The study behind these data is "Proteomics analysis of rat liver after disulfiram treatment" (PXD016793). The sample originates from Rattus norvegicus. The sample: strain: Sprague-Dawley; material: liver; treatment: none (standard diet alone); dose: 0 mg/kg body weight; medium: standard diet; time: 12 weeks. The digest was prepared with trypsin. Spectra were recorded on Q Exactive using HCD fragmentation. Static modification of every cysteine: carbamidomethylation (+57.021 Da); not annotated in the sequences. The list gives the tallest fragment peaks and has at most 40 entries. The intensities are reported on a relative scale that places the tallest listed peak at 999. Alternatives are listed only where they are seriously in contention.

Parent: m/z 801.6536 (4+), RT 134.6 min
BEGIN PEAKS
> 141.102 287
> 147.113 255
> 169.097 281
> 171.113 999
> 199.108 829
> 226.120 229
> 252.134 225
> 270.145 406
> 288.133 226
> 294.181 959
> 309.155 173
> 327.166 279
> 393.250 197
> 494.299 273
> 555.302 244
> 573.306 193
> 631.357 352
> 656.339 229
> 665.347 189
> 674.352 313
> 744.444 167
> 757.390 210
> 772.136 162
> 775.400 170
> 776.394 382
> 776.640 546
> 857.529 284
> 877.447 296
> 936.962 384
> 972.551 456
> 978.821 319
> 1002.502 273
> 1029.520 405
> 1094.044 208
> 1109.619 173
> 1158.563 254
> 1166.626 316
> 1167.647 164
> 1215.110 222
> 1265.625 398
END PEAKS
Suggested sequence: TPAGTFVTLEEGKGDLEEYGHDLLHTVFK, probability 99%
Calculated mass: 3202.5823 Da
Precursor error: +0.9 ppm
Share of listed intensity explained: 93%
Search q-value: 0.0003
Source protein: Nicotinamide phosphoribosyltransferase (Nampt, Q80Z29)
Residues: 435-463
Precursor neutral mass: 3202.585 Da
Stretches of unproven order: T5-V7, G12-K13, G14-E18
Fragment annotation: y1 = 147.113; y2 = 294.181; y3 = 393.250; y4 = 494.299; y5 = 631.357; y6 = 744.444; y7 = 857.529; y8 = 972.551; y9 = 1109.619; y9^2 = 555.302; y10 = 1166.626; y11^2 = 665.347; y16^2 = 936.962; y18^2 = 1029.520; y19^2 = 1094.044; y20^2 = 1158.563; y21^2 = 1215.110; y22^2 = 1265.625; y26^3 = 978.821; y27^3 = 1002.502; y28^4 = 776.394; b2 = 199.108; b3 = 270.145; b4 = 327.166; b7 = 674.352; b8 = 775.400; b3-H2O = 252.134; b4-H2O = 309.155; b7-H2O = 656.339; b8-H2O = 757.390; a2 = 171.113; PA-CO internal = 141.102; PA internal = 169.097; PAG internal = 226.120; PAGTFV internal = 573.306; y28^4 isotope = 776.640